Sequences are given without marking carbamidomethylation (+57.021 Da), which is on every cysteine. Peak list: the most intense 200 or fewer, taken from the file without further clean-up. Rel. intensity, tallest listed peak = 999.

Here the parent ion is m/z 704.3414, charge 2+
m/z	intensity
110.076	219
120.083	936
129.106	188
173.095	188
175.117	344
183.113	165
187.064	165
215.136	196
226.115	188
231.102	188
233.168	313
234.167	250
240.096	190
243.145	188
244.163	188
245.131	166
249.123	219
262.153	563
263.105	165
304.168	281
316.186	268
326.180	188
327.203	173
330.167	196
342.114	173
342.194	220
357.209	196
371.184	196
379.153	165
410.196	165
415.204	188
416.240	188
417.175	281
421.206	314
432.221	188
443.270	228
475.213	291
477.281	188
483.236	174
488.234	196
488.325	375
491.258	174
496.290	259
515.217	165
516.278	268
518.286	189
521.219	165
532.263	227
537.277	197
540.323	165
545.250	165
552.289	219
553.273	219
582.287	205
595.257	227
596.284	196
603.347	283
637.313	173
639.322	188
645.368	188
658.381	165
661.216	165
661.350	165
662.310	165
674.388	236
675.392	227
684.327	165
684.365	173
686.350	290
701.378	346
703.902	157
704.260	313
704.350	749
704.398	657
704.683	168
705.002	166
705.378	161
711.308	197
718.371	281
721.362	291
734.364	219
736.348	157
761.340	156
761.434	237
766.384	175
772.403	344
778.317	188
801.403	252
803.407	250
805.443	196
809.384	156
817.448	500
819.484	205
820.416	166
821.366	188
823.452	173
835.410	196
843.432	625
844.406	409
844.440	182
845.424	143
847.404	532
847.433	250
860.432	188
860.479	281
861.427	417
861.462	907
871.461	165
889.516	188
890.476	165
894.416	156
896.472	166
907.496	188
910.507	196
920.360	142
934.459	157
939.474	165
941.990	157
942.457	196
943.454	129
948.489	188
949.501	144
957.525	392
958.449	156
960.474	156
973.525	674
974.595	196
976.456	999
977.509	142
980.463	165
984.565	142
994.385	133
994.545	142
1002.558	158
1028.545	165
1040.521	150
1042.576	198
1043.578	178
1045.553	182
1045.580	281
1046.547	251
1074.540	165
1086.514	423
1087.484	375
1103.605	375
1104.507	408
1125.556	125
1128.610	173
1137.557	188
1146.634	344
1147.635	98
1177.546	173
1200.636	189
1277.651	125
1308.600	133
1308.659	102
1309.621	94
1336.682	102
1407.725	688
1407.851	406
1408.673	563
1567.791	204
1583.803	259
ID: VGFQEEDDLLSR [very strong, 99%]
Modified residues: none | Theoretical neutral mass: 1406.6678 Da | Intensity explained: 17% | Bonds covered: 9 of 11 | Precursor neutral mass: 1406.668 Da | Order not fixed by the main ion series: G2-F3
Interpreted peaks:
120.08: imm F
175.12: y1
262.15: y2
304.17: b3
415.20: b4-NH3
432.22: b4
488.33: y4
603.35: y5
718.37: y6
847.40: y7
920.36: b8
958.45: y8-H2O
976.46: y8
1086.51: y9-H2O
1087.48: y9-NH3
1104.51: y9
1308.60: y11

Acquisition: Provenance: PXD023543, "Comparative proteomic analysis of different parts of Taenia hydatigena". Organism: Taenia hydatigena. Proteolytic enzyme: trypsin. Spectrometer: TripleTOF 5600.